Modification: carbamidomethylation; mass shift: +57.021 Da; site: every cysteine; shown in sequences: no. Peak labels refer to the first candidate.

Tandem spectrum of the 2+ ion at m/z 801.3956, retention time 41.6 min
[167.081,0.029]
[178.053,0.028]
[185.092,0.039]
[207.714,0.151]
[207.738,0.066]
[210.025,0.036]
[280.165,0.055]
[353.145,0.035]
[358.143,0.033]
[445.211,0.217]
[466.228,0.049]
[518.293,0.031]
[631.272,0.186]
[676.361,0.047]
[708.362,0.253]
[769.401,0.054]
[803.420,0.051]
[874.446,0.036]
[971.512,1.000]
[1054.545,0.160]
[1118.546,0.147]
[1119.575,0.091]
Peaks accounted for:
| m/z | ion |
|---|---|
| 518.293 | y4 |
| 803.420 | y7 |
| 971.512 | y9 |
| 1118.546 | y10 |
| 708.362 | y13^2 |
| 631.272 | b6 |
| 1054.545 | y10-CH4SO |
| 676.361 | y13-CH4SO^2 |
| 353.145 | b4-H2O |
| 466.228 | b5-H2O |
| 167.081 | int. PS-H2O |
| 185.092 | int. PS |
| 445.211 | int. PSLM[+15.9949] |
Sequence: ADPSLM[+15.9949]PAAVDELTR (fairly confident)
Calculated mass: 1600.7767 Da | Error: -0.0 ppm | Cleavages seen: 5 of 14 | Species: Amycolatopsis mediterranei | Order not fixed by the main ion series: A1-D2, P3-L5, P7-A8, A9-D11, E12-R15

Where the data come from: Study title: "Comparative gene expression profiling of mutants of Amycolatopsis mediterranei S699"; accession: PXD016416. Sample organism: Amycolatopsis mediterranei S699. Sample conditions: material: cells. The enzyme used for digestion was trypsin. Instrument for these spectra: Q Exactive.